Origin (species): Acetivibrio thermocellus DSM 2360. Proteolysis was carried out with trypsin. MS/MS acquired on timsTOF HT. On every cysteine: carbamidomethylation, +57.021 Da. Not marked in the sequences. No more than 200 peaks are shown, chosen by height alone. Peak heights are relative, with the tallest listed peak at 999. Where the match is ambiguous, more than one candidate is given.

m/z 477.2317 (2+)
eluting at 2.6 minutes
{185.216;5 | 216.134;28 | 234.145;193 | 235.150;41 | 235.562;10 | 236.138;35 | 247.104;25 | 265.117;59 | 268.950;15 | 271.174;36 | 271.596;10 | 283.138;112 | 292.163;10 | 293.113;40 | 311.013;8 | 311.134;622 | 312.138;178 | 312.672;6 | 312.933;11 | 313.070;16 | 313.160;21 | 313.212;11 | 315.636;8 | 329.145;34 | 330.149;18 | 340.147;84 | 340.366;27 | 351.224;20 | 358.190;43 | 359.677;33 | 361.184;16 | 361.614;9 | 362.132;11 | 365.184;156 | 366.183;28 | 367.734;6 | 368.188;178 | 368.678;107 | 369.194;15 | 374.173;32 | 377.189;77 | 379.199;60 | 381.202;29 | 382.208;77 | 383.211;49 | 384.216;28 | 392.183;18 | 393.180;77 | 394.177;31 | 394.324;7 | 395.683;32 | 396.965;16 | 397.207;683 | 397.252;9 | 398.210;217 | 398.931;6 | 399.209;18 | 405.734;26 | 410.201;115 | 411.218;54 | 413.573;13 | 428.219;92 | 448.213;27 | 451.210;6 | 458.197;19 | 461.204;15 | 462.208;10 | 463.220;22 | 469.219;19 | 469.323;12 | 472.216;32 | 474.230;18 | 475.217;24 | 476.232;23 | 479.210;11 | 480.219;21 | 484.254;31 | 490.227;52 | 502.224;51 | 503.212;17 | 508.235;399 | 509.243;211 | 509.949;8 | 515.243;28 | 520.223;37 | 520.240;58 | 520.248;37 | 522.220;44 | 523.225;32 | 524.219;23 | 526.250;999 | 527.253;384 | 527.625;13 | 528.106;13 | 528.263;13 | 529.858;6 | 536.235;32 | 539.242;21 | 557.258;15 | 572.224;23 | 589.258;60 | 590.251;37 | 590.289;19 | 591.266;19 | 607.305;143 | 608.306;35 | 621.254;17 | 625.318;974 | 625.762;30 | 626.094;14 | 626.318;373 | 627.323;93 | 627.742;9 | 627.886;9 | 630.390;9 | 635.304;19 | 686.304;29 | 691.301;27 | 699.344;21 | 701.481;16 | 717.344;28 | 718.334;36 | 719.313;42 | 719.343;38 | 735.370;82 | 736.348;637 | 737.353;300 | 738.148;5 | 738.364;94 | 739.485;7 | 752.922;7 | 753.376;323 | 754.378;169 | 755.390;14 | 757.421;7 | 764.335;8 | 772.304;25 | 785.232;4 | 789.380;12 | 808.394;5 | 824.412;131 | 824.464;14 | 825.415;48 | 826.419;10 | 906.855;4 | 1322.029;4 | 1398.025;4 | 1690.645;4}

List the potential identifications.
{"EAQVEYSK": "99%"}

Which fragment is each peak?
216.13 [y2-H2O], 234.15 [y2], 235.15 [y2 iso1], 265.12 [internal EY-CO], 293.11 [internal EY], 311.13 [b3-H2O], 312.14 [b3-H2O iso1], 313.16 [y5^2], 329.15 [b3], 368.19 [y6-H2O^2], 368.68 [y6-NH3^2], 374.17 [internal VEY-H2O], 377.19 [y6^2], 379.20 [y3-H2O], 392.18 [internal VEY], 397.21 [y3], 398.21 [y3 iso1], 399.21 [y3 iso2], 410.20 [b4-H2O], 479.21 [internal VEYS], 508.24 [y4-H2O], 509.24 [y4-H2O iso1], 520.24 [internal QVEY], 526.25 [y4], 527.25 [y4 iso1], 539.24 [b5-H2O], 557.26 [b5], 607.31 [y5-H2O], 608.31 [y5-H2O iso1], 625.32 [y5], 626.32 [y5 iso1], 627.32 [y5 iso2], 735.37 [y6-H2O], 736.35 [y6-NH3], 737.35 [y6-NH3 iso1], 753.38 [y6], 754.38 [y6 iso1], 824.41 [y7], 825.42 [y7 iso1], 826.42 [y7 iso2]